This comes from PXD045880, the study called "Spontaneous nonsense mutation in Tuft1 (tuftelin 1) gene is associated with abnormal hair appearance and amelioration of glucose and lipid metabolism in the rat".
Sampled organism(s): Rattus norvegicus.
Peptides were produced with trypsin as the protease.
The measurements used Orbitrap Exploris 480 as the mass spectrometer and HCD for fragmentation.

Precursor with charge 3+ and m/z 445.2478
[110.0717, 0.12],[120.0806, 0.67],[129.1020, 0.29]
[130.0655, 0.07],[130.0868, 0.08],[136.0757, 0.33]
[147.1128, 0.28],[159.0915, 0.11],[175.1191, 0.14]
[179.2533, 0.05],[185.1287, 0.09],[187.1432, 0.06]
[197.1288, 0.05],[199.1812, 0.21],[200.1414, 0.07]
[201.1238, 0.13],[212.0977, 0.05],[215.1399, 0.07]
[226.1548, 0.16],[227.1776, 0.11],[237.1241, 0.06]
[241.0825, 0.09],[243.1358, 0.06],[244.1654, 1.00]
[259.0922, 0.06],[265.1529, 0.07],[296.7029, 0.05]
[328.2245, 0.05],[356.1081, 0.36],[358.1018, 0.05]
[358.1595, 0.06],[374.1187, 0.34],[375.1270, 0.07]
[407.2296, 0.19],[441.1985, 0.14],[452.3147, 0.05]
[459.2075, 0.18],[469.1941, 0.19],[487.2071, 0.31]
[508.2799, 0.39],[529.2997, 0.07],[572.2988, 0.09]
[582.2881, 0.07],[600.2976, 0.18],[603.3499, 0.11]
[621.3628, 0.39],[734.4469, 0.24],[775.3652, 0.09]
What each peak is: 147.1128 is y1+, 244.1654 is y2+, 407.2296 is y3+, 508.2799 is y4+, 621.3628 is y5+, 734.4469 is y6+, 259.0922 is b2+, 374.1187 is b3+, 487.2071 is b4+, 600.2976 is b5+, 129.1020 is y1-H2O+, 130.0868 is y1-NH3+, 226.1548 is y2-H2O+, 603.3499 is y5-H2O+, 241.0825 is b2-H2O+, 356.1081 is b3-H2O+, 469.1941 is b4-H2O+, 582.2881 is b5-H2O+, 459.2075 is a4+, 187.1432 is internal LT-CO, 197.1288 is internal LT-H2O, 199.1812 is internal LI-CO, 215.1399 is internal LT, 227.1776 is internal LI, 328.2245 is internal LLT, 358.1595 is internal EDL, 136.0757 is Y immonium
Top candidate: EEDLILLTYPK
Conf.: favoured, 75%
Not ruled out: EEDLIILTYPK - outside chance, 25%
The I/L forms fit the peaks equally well.